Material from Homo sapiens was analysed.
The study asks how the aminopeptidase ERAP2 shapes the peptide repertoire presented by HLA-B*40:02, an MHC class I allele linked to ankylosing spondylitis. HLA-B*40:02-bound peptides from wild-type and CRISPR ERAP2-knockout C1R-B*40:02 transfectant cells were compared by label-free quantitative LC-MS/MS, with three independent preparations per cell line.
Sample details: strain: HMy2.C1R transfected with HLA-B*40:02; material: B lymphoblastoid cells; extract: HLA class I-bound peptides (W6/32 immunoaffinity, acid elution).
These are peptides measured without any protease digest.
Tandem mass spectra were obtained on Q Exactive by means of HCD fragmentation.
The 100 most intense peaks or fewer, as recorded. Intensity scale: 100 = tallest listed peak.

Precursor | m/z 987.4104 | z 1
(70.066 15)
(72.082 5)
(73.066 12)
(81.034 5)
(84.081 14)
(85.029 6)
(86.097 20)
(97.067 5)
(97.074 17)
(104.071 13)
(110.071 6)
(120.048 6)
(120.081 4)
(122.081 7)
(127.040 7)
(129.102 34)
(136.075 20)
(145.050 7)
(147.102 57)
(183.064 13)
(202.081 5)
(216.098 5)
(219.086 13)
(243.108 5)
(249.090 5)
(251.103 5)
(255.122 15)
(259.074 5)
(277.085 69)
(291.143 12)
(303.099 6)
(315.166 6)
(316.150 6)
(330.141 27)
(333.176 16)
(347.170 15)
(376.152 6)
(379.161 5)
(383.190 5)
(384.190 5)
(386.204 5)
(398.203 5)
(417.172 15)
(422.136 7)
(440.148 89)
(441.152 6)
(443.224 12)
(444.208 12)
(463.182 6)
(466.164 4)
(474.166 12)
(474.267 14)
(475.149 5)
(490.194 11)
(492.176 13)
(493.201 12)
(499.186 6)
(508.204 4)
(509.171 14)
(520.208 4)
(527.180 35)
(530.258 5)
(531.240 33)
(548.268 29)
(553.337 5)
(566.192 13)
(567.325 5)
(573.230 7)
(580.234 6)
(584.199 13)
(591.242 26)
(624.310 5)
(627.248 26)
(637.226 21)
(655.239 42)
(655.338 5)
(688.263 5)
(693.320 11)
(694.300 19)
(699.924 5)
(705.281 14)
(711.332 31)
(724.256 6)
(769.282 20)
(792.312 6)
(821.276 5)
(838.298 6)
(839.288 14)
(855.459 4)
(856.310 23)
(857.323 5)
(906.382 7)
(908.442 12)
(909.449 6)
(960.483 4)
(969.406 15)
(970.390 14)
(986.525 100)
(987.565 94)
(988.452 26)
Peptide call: M(+15.99)EYSGANSI (0.99)
Modifications: oxidation on M1 | Molecular formula: C40H62N10O17S | Precursor error: +1.6 ppm | Explained intensity: 51% | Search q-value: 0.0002 | Protein: Bystin (BYSL, Q13895) | Taxon: Homo sapiens | Measured neutral mass: 986.403 Da | Order not shown by the fragments: M1-E2
Interpreted peaks: 333.176 -> y3+ +NSI, 548.268 -> y6+ +SGA, 711.332 -> y7+ +Y, 277.085 -> b2+ +M(+15.99)E, 440.148 -> b3+ +Y, 527.180 -> b4+ +S, 584.199 -> b5+ +G, 655.239 -> b6+ +A, 769.282 -> b7+ +N, 856.310 -> b8+ +S, 315.166 -> y3-H2O+, 386.204 -> y4-H2O+, 443.224 -> y5-H2O+, 444.208 -> y5-NH3+, 530.258 -> y6-H2O+, 531.240 -> y6-NH3+, 693.320 -> y7-H2O+, 694.300 -> y7-NH3+, 376.152 -> b3-CH4SO+, 463.182 -> b4-CH4SO+, 509.171 -> b4-H2O+, 566.192 -> b5-H2O+, 591.242 -> b6-CH4SO+, 637.226 -> b6-H2O+, 705.281 -> b7-CH4SO+, 792.312 -> b8-CH4SO+, 838.298 -> b8-H2O+, 839.288 -> b8-NH3+, 120.048 -> a1+, 249.090 -> a2+, 499.186 -> a4+, 627.248 -> a6+, 969.406 -> precursor-H2O+, 970.390 -> precursor-NH3+, 202.081 -> internal-NS, 216.098 -> internal-SGA, 243.108 -> internal-GAN, 251.103 -> internal-YS, 330.141 -> internal-SGAN, 379.161 -> internal-YSGA, 86.097 -> Imm-L/I, 136.075 -> Imm-Y, 441.152 -> b3+ 13C